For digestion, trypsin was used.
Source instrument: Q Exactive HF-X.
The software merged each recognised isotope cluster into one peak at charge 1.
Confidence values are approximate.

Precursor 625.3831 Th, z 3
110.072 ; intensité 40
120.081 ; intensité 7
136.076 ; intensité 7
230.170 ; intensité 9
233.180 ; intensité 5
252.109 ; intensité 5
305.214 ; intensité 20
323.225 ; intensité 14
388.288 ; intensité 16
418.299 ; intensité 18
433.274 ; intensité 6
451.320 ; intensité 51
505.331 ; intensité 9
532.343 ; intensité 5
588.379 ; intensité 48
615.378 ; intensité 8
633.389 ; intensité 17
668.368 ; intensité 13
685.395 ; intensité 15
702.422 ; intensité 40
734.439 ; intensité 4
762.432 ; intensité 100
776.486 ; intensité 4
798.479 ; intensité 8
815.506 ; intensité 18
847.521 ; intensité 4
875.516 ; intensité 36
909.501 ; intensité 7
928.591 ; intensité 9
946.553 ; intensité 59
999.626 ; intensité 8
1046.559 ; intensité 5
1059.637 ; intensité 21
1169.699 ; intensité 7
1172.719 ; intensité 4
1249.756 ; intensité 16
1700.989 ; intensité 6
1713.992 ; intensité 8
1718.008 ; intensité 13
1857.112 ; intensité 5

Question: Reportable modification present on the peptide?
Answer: Yes, this peptide carries a TMTpro tag on the N-terminus and a TMTpro tag on K11.

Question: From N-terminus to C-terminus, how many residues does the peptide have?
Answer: Peptide length = 11 residues.

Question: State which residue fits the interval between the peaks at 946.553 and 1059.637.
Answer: Gap 113.084: leucine or isoleucine (L/I), residue mass 113.084.

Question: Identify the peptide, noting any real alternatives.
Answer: [TMTpro]-LSQEIALINHK[TMTpro]
Match probability: 0.99

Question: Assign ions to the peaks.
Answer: 110.072 = imm H, 252.109 = int(NH), 305.214 = whole tag, 418.299 = b1, 451.320 = y1, 505.331 = b2, 588.379 = y2, 615.378 = b3-18, 633.389 = b3, 685.395 = y3-17, 702.422 = y3, 734.439 = a4, 762.432 = b4, 798.479 = y4-17, 815.506 = y4, 847.521 = a5, 875.516 = b5, 928.591 = y5, 946.553 = b6, 999.626 = y6, 1059.637 = b7, 1172.719 = b8

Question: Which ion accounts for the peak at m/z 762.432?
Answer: m/z 762.432 is labelled b4, which refers to the first 4 residues (LSQE), charge 1+.

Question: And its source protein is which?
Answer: E3 ubiquitin-protein ligase (DTX3L, A0A9F2RCH3), residues 335 to 345.

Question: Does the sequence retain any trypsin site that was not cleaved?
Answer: No missed cleavages.

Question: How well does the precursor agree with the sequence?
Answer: Calculated m/z 625.3834 implies an error of -0.4 ppm.